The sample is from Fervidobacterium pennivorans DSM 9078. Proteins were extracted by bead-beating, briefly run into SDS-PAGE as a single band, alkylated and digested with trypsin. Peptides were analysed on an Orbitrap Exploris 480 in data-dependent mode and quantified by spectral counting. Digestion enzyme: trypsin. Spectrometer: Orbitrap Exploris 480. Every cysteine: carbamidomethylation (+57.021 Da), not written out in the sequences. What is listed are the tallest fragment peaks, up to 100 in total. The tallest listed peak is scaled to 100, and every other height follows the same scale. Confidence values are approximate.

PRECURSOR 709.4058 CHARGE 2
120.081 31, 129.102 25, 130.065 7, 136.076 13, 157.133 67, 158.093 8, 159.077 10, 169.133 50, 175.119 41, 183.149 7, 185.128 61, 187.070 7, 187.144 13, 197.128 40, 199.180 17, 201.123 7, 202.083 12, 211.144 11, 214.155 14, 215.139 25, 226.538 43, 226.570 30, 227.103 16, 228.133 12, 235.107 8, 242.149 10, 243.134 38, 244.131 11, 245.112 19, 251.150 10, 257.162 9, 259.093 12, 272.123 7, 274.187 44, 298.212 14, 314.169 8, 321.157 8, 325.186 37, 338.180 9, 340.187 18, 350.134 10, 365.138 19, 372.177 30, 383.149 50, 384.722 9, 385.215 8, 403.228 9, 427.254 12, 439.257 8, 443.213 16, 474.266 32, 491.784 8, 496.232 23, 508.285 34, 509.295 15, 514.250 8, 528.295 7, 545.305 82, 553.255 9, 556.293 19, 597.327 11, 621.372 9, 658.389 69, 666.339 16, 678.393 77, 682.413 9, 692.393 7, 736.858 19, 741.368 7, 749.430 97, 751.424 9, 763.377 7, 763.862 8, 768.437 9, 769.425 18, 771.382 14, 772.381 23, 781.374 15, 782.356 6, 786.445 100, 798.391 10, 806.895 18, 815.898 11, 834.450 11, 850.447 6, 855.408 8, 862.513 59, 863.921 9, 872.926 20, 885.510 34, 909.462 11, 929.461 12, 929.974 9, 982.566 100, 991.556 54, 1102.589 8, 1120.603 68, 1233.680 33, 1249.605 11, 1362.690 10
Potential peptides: {"AIIEEIAGIGIYR": "99%"}
Mods: none | Molecular formula: C65H108N16O19 | Mass error: -0.4 ppm | Share of listed intensity explained: 34% | Backbone bonds with an ion: 10 of 12 | Protein: Chromosome partition protein Smc (smc, H9UEK4) | Residues: 152-164 | Organism: Fervidobacterium pennivorans | Measured neutral mass: 1416.797 Da | Residues the ladder does not order: A1-I2, G10-I11
Peak labels:
175.119  y1
338.180  y2
508.285  y4
621.372  y5
678.393  y6
749.430  y7
862.513  y8
991.556  y9
1120.603  y10
1233.680  y11
185.128  b2
298.212  b3
427.254  b4
556.293  b5
158.093  y1-NH3
321.157  y2-NH3
1102.589  y10-H2O
157.133  a2
228.133  GIG internal
242.149  IAG internal
314.169  EIA internal
372.177  IEE internal
443.213  EEIA internal
136.076  Imm-Y